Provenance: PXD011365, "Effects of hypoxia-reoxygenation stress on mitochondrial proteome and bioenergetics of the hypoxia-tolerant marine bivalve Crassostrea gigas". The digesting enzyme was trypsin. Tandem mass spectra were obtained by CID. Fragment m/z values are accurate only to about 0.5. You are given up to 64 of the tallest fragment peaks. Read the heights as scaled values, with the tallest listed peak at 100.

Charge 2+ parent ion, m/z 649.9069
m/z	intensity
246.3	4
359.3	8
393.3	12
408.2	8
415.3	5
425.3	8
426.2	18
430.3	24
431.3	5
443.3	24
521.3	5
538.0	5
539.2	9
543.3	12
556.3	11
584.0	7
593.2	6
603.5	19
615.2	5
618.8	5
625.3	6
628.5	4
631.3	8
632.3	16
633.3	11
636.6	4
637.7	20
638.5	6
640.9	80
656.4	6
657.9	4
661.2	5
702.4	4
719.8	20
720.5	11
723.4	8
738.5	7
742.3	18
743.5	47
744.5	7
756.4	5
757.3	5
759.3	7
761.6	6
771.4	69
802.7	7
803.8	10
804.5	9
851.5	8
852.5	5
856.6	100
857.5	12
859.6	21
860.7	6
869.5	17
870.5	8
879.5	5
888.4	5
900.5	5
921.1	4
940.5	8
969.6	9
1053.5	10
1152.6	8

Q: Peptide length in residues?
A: It has 13 residues.

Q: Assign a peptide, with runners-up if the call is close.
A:
1. GGTNIISLLAIVK: very strong, 99%

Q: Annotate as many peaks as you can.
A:
- 856.6: y8
- 640.9: parent-18(2+)
- 743.5: y7
- 430.3: y4
- 443.3: b5
- 426.2: b5-17
- 869.5: b9
- 857.5: y8 M+1
- 543.3: y5
- 556.3: b6
- 1053.5: b11
- 539.2: b6-17
- 969.6: y9
- 940.5: b10
- 851.5: b9-18
- 870.5: b9 M+1
- 359.3: y3
- 425.3: b5-18
- 1152.6: b12
- 744.5: y7 M+1
- 738.5: b8-18
- 656.4: y6
- 625.3: b7-18
- 415.3: a5
- 756.4: b8
- 431.3: y4 M+1
- 246.3: y2

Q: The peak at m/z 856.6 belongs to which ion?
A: That peak, m/z 856.6, is y8: the last 8 residues (ISLLAIVK), charge 1+.

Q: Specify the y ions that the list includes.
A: y2, y3, y4, y5, y6, y7, y8 and y9.